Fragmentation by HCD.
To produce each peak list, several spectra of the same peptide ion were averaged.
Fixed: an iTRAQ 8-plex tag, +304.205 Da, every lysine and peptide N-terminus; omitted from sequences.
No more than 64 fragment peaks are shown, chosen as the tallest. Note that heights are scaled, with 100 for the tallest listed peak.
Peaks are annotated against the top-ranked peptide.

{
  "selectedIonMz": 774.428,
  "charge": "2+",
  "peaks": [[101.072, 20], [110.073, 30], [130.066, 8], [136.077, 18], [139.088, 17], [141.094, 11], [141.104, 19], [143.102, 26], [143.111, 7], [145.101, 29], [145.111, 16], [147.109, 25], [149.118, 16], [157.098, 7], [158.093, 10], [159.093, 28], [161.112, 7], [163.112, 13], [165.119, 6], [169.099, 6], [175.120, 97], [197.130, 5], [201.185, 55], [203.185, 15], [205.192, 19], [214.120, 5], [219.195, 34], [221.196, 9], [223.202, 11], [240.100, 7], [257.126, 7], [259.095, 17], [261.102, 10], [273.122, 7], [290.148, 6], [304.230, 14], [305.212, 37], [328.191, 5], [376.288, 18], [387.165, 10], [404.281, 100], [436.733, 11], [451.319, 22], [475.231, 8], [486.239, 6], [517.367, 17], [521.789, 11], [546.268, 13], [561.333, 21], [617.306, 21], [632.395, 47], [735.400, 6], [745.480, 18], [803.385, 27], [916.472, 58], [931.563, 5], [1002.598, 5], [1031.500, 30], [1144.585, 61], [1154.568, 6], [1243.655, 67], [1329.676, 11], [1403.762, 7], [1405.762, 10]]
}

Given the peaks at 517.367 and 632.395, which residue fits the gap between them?
gap=115.028; residue=aspartate (D); residue mass=115.027

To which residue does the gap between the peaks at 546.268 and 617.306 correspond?
Taking the difference yields 71.038, in agreement with alanine (A), residue mass 71.037.

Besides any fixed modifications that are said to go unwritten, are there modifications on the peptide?
None.

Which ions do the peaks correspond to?
ion	m/z
y1 +R	175.12
y2 +D	290.15
y4 +AN	475.23
y5 +A	546.27
y6 +A	617.31
y7 +W	803.39
y8 +I	916.47
y9 +D	1031.50
y10 +I	1144.59
b1 +V	404.28
b2 +I	517.37
b3 +D	632.40
b4 +I	745.48
b5 +W	931.56
b6 +A	1002.60
y1-NH3	158.09
y2-NH3	273.12
y3-NH3	387.17
a1	376.29
internal-AAA	214.12
internal-AAN	257.13
internal-DIWA	486.24
imm(W)	159.09
intact tag	305.21

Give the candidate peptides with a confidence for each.
VIDIWAAANDR
Confidence: 99%

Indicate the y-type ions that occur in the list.
y1, y2, y4, y5, y6, y7, y8, y9 and y10.

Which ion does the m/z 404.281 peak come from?
The peak at m/z 404.281 is assigned to b1, which represents the first residue (V), charge 1+.